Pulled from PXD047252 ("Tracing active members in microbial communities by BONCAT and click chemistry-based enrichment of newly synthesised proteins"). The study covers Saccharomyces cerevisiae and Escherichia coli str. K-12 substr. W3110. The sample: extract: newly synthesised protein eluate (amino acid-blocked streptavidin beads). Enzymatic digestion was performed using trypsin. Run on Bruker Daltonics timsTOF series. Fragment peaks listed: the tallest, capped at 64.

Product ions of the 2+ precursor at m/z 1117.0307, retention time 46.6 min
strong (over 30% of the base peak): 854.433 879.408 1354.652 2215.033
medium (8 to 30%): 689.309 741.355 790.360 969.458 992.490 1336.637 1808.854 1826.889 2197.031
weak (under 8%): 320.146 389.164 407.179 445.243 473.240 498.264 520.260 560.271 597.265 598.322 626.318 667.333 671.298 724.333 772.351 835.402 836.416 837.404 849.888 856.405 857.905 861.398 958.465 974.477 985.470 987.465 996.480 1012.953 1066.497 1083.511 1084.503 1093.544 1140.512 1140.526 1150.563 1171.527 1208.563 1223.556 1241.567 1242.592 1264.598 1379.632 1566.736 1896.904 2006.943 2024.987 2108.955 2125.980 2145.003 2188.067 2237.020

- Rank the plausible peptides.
  IQQQQDIDNGTLPDFISETA [secure]

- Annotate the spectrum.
    320.146 y3
  389.164 y4-H2O
  407.179 y4
  473.240 internal-LPDF
  498.264 b4
  520.260 y5
  560.271 internal-PDFIS
  626.318 b5
  667.333 y6
  689.309 internal-PDFISE
  724.333 b6-NH3
  741.355 b6
  836.416 b7-H2O
  837.404 b7-NH3
  854.433 b7
  861.398 y8-H2O
  879.408 y8
  969.458 b8
  974.477 y9-H2O
  992.490 y9
  1066.497 b9-NH3
  1083.511 b9
  1093.544 y10
  1140.526 b10
  1150.563 y11
  1223.556 b11-H2O
  1241.567 b11
  1264.598 y12
  1336.637 b12-H2O
  1354.652 b12
  1379.632 y13
  1566.736 b14
  1808.854 b16-H2O
  1826.889 b16
  1896.904 b17-NH3
  2024.987 b18-H2O
  2125.980 b19-H2O